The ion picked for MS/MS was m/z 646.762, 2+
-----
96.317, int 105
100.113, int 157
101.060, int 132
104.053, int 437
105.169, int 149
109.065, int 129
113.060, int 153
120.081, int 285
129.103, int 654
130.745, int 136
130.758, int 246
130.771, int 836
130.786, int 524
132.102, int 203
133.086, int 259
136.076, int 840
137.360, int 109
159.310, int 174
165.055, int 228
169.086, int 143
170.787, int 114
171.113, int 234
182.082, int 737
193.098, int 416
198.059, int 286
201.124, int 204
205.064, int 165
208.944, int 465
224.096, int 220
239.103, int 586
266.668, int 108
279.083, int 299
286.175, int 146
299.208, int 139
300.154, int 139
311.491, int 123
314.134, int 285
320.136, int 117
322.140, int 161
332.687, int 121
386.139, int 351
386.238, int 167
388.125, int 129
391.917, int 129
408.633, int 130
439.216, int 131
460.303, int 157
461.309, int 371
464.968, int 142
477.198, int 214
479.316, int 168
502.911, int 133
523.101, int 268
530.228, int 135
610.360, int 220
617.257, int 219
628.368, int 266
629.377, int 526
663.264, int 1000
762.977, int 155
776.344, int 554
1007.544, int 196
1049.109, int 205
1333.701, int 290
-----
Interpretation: PTDYADIMM[Oxidation]GY
Confidence in the match: 0.90
Alternatives: PTDYADIM[Oxidation]MGY, probability 0.05
These differ only in where the modification sits.
Modified residues: oxidation on M9 | Elemental formula: C56H81N11O20S2 | Calculated mass: 1291.5101 Da | Explained intensity: 33% | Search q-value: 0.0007 | Observed mass: 1291.509 Da | Stretches of unproven order: P1-D3, A5-D6
Explained peaks (top candidate):
182.082 y1+
239.103 y2+
386.139 y3+
314.134 b3+
477.198 b4+
663.264 b6+
776.344 b7+
322.140 y3-CH4SO+
530.228 b5-H2O+
171.113 a2+
300.154 internal ADI
104.053 Imm-M
136.076 Imm-Y

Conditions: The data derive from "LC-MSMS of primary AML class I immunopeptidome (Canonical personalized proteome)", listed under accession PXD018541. Source organism: Homo sapiens. No protease was used to prepare these peptides. Spectra were acquired on Q Exactive HF.